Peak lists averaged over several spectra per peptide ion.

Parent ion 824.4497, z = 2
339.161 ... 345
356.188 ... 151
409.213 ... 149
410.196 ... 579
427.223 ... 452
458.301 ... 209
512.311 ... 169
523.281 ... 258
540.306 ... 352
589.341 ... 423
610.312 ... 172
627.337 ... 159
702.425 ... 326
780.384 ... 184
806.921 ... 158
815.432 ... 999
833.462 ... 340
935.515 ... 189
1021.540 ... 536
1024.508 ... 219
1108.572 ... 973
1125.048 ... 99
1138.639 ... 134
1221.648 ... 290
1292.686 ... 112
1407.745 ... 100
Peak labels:
  458.301 y(4)+
  589.341 y(5)+ +M
  702.425 y(6)+ +I
  833.462 y(7)+ +M
  1021.540 y(9)+ +ST
  1108.572 y(10)+ +S
  1221.648 y(11)+ +L
  1292.686 y(12)+ +A
  356.188 b(3)+ +QLN
  427.223 b(4)+ +A
  540.306 b(5)+ +L
  627.337 b(6)+ +S
  339.161 b(3)-NH3+
  409.213 b(4)-H2O+
  410.196 b(4)-NH3+
  523.281 b(5)-NH3+
  610.312 b(6)-NH3+
  512.311 a(5)+
Best match: QLNALSSTMIMGLLR (near certain, 99%)
Modifications: none; Molecular formula: C70H126N20O21S2; Theoretical neutral mass: 1646.8848 Da; Intensity explained: 74%

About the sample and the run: The sample derives from Zea mays. Fragmentation by CID.